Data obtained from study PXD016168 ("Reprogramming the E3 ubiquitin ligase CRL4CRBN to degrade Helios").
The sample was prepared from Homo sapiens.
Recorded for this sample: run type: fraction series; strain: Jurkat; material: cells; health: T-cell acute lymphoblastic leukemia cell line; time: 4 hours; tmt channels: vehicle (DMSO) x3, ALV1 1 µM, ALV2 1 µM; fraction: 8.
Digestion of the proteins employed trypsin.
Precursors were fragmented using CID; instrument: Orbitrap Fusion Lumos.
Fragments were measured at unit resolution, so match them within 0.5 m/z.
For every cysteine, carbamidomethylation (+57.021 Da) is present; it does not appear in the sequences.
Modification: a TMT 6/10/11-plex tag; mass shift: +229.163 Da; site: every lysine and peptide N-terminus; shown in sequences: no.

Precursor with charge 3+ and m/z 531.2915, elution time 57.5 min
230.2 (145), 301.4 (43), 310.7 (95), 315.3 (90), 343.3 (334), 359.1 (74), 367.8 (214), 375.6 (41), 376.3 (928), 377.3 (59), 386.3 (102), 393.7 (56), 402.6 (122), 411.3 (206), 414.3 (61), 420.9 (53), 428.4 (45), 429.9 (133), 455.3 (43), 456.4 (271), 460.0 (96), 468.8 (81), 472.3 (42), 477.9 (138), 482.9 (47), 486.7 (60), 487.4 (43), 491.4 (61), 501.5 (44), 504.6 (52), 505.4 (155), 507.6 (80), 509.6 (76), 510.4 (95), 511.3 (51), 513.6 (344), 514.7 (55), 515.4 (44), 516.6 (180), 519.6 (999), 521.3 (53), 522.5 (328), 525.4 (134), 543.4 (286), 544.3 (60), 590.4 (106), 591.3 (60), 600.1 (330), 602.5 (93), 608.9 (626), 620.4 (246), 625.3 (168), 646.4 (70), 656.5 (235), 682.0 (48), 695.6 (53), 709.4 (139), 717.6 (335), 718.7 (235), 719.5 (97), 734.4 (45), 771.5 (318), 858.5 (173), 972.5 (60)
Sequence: ALELDSNN[Deamidated]EK 0.99
Modified residues: deamidation on N8
Molecular formula: C62[13C]8H116N14[15N]2O25
Theoretical neutral mass: 1590.8507 Da
Share of listed intensity explained: 47%
Backbone bonds with an ion: 9 of 9
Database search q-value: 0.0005
Observed mass: 1590.853 Da
Stretches of unproven order: none
Fragment ions: {"376.3": "y1", "505.4": "y2", "620.4": "y3", "310.7": "y3(2+)", "734.4": "y4", "367.8": "y4(2+)", "411.3": "y5(2+)", "468.8": "y6(2+)", "646.4": "y9(2+)", "414.3": "b2", "543.4": "b3", "656.5": "b4", "771.5": "b5", "858.5": "b6", "429.9": "b6(2+)", "972.5": "b7", "608.9": "b9(2+)", "602.5": "y3-H2O", "460.0": "y6-H2O(2+)", "420.9": "b6-H2O(2+)", "477.9": "b7-H2O(2+)", "600.1": "b9-H2O(2+)", "515.4": "a3", "386.3": "a2 or b5(2+)"}